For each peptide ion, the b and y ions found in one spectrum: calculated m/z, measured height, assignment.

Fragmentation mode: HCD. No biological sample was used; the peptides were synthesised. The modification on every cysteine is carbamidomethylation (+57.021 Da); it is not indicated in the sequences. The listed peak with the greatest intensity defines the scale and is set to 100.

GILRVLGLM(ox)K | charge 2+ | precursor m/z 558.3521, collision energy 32
147.1128 38 <y1>
171.1128 8 <b2>
284.1969 3 <b3>
294.1482 33 <y2>
355.2396 4 <b7++>
407.2323 4 <y3>
411.7816 4 <b8++>
416.7573 1 <y7++>
440.2980 10 <b4>
464.2537 17 <y4>
473.2993 5 <y8++>
485.2993 7 <b9++>
539.3664 9 <b5>
577.3378 6 <y5>
652.4504 30 <b6>
676.4062 4 <y6>
709.4719 40 <b7>
822.5560 100 <b8>
832.5073 3 <y7>
945.5914 6 <y8>
969.5914 27 <b9>

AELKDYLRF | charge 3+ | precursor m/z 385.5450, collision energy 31
166.0863 2 <y1>
201.0870 9 <b2>
322.1874 10 <y2>
421.2320 17 <y6++>
435.2714 17 <y3>
477.7740 3 <y7++>
598.3348 44 <y4>
713.3617 100 <y5>
841.4567 29 <y6>
954.5407 2 <y7>

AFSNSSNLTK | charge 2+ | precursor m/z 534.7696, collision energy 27
147.1128 5 <y1>
219.1128 38 <b2>
248.1605 8 <y2>
306.1448 8 <b3>
361.2445 2 <y3>
420.1878 2 <b4>
425.7169 4 <y8++>
475.2875 3 <y4>
499.2511 17 <y9++>
562.3195 10 <y5>
649.3515 27 <y6>
763.3945 24 <y7>
850.4265 100 <y8>
997.4949 2 <y9>

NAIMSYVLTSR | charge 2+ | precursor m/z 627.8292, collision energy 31
175.1190 5 <y1>
186.0873 53 <b2>
262.1510 4 <y2>
299.1714 66 <b3>
363.1987 9 <y3>
430.2119 2 <b4>
476.2827 14 <y4>
575.3511 17 <y5>
738.4145 18 <y6>
825.4465 58 <y7>
956.4870 100 <y8>
1069.5710 28 <y9>